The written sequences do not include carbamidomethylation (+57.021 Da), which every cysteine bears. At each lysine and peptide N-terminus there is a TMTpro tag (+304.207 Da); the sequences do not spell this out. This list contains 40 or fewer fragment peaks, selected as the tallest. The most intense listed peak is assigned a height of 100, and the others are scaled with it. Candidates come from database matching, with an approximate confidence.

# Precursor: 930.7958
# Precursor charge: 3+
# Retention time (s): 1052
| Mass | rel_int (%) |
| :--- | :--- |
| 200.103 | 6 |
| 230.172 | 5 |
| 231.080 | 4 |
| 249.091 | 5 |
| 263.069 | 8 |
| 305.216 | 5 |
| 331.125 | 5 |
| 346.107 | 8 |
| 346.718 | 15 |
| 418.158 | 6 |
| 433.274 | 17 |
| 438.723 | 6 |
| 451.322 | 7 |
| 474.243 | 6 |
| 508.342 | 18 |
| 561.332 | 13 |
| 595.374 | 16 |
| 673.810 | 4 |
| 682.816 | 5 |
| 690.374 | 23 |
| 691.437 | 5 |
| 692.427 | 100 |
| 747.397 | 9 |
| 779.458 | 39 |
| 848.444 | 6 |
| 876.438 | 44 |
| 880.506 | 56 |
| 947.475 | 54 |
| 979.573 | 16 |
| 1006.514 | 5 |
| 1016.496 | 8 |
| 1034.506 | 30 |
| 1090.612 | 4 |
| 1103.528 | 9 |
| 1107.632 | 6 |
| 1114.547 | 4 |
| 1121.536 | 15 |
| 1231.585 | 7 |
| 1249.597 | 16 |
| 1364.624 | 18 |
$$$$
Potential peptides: {"QQEGEASSQDM[Oxidation]TAQVTSPSGK": 0.99}
Molecular formula: C101[13C]14H190N28[15N]4O45S; Precursor mass error: +0.8 ppm; Backbone bonds with an ion: 18 of 20; Source protein: Filamin-C (FLNC, Q14315); Location: 2240-2260; Species: Homo sapiens; Measured neutral mass: 2789.366 Da; Residues whose order the peaks leave open: M11-A13
Matched peaks: {"int(AQ)": 200.103, "int(M[Oxidation]T-H2O)": 231.080, "int(M[Oxidation]T)": 249.091, "int(DM[Oxidation])": 263.069, "whole tag": 305.216, "int(SQD)": 331.125, "y4(2+)": 346.718, "int(SSQD)": 418.158, "b1": 433.274, "y1": 451.322, "y2": 508.342, "b2": 561.332, "y3": 595.374, "b3": 690.374, "y4": 692.427, "b4": 747.397, "y5": 779.458, "a5": 848.444, "b5": 876.438, "y6": 880.506, "b6": 947.475, "y7": 979.573, "a7": 1006.514, "b7-H2O": 1016.496, "b7": 1034.506, "y8-NH3": 1090.612, "b8-H2O": 1103.528, "y8": 1107.632, "b8": 1121.536, "b9-H2O": 1231.585, "b9": 1249.597, "b10": 1364.624}

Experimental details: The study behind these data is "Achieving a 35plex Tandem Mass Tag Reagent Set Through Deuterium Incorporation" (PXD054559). The sample was sourced from Homo sapiens. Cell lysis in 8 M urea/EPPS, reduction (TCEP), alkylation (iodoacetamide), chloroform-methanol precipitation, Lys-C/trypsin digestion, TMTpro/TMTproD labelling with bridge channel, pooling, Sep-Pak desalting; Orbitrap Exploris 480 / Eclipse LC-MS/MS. Digested with trypsin. Tandem mass spectra were obtained by HCD.